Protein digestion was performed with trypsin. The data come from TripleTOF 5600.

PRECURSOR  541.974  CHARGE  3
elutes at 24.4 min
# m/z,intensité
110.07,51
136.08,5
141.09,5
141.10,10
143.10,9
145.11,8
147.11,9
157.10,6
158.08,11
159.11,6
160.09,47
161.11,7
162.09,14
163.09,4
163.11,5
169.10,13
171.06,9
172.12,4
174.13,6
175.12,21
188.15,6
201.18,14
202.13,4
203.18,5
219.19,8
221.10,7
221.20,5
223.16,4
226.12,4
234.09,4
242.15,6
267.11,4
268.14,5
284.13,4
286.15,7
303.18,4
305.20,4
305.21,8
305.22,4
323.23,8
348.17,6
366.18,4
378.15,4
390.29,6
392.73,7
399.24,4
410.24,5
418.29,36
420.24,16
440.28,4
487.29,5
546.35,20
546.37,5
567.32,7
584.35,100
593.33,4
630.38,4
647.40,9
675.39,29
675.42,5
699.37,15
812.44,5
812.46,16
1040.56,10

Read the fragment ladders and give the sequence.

The precursor at m/z 541.974, charge 3+, has a neutral mass of 1622.900 Da.

y ladder (C-terminus first), start = water + proton (19.018):
y1 175.12: +156.10 = R
y2 303.18: +128.06 = Q
y4 487.29: +184.11 = a gap (could be A + L/I, in either order)
y5 584.35: +97.06 = P
y6 699.37: +115.02 = D
From the end of the y ladder to the whole peptide (MH+): 924.54 = a stretch that the mass alone does not identify

Series: b; read from: N-terminus; start: a proton (1.007):
b1 418.29: +417.28 = L/I with the terminal +304.21
b2 546.35: +128.06 = Q
b3 675.39: +129.04 = E
b4 812.46: +137.07 = H
b6 1040.56: +228.10 = a gap (could be D + L/I, or E + V, or M + P, or N + N, in either order)

b 812.46 plus y 699.37 differs from the neutral mass plus two protons by 113.08 = L/I

So far the sequence reads (itraq8)-LQEHLDP<gap 184.11>QR, with masses in place of the unread parts. Leu and Ile weigh the same, so both are written L.

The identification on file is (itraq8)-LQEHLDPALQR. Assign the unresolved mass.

AL weighs 184.121, for the gap of 184.11.
The peptide's calculated mass is 1622.905 Da.

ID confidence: 99%
Peak labels:
- 110.07: immonium H
- 141.10: internal-PA-CO
- 169.10: internal-PA
- 175.12: y1
- 242.15: internal-LQ
- 267.11: internal-EH
- 286.15: y2-NH3
- 303.18: y2
- 366.18: internal-HLD
- 390.29: a1
- 399.24: y3-NH3
- 410.24: internal-PALQ
- 418.29: b1
- 487.29: y4
- 546.35: b2
- 567.32: y5-NH3
- 584.35: y5
- 647.40: a3
- 675.39: b3
- 699.37: y6
- 812.46: b4
- 1040.56: b6